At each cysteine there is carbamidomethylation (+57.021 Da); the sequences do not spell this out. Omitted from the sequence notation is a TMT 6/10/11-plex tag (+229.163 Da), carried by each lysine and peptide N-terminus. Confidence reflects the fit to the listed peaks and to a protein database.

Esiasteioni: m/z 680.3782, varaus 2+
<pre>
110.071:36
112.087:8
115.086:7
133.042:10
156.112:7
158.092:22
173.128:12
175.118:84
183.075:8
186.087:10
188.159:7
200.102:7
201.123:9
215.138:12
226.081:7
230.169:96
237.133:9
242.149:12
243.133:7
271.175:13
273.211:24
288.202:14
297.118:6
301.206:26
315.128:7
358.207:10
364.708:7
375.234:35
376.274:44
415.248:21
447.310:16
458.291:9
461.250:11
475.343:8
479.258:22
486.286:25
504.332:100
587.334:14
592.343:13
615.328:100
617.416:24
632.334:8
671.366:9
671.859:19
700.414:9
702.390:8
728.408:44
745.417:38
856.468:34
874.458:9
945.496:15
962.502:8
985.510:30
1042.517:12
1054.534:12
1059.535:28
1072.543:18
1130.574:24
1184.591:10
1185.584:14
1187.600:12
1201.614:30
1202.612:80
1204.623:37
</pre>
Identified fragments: 175.118 y1 +R; 288.202 y2 +L; 375.234 y3 +S; 632.334 y5 +QE; 745.417 y6 +L; 874.458 y7 +E; 945.496 y8 +A; 1059.535 y9 +N; 301.206 b1 +A; 415.248 b2 +N; 486.286 b3 +A; 615.328 b4 +E; 728.408 b5 +L; 856.468 b6 +Q; 985.510 b7 +E; 1072.543 b8 +S; 158.092 y1-NH3; 271.175 y2-NH3; 358.207 y3-NH3; 1042.517 y9-NH3; 1054.534 b8-H2O; 273.211 a1; 458.291 a3; 587.334 a4; 700.414 a5; 671.366 precursor-H2O^2; 671.859 precursor-NH3^2; 173.128 SL-CO internal; 186.087 NA internal; 201.123 SL internal; 215.138 EL-CO internal; 242.149 LQ internal; 243.133 EL internal; 297.118 NAE-H2O internal; 315.128 NAE internal; 112.087 immonium R-NH3; 230.169 intact tag
Plausible peptides: {"ANAELQESLR": 0.99}
PTMs: only the fixed ones
Molecular formula: C54[13C]4H99N16[15N]O20
Precursor mass error: +4.5 ppm
Taxon: Chlamydomonas reinhardtii
Stretches of unproven order: none

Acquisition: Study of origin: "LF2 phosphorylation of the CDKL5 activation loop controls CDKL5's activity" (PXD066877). Source organism: Chlamydomonas reinhardtii. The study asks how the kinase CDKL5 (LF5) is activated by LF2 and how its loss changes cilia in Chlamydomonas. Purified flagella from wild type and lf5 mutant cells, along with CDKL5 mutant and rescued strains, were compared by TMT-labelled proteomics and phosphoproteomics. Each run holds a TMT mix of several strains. Sample details: method: TMT 6-plex, Q Exactive Plus. Digested with trypsin. Fragmentation | HCD.